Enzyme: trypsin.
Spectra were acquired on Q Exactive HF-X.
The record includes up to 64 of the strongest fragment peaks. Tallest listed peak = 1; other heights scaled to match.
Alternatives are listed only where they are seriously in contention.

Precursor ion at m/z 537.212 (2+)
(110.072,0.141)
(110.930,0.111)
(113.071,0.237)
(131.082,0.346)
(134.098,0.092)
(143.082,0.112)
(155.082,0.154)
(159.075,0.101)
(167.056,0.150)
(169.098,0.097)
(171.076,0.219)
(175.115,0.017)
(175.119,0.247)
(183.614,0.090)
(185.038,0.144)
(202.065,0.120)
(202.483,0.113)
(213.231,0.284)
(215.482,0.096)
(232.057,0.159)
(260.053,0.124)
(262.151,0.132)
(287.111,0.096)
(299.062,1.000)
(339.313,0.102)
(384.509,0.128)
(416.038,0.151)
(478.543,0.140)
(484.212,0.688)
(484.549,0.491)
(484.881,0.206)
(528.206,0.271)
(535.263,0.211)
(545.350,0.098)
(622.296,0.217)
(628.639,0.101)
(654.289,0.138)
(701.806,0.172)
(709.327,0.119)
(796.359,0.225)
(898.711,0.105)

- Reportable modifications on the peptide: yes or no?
  Yes, the peptide bears methylthio (MMTS) blocking on C2.

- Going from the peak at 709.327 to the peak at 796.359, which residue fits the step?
  The spacing comes out at 87.032. That corresponds to serine (S), residue mass 87.032.

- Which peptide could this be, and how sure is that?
  QC[+45.9877]SSSSWSR
How sure: near certain, 99%
Alternatives: nothing close

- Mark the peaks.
  175.119 → y1
260.053 → b2-H2O
262.151 → y2
528.206 → precursor-H2O^2
535.263 → y4
622.296 → y5
709.327 → y6
796.359 → y7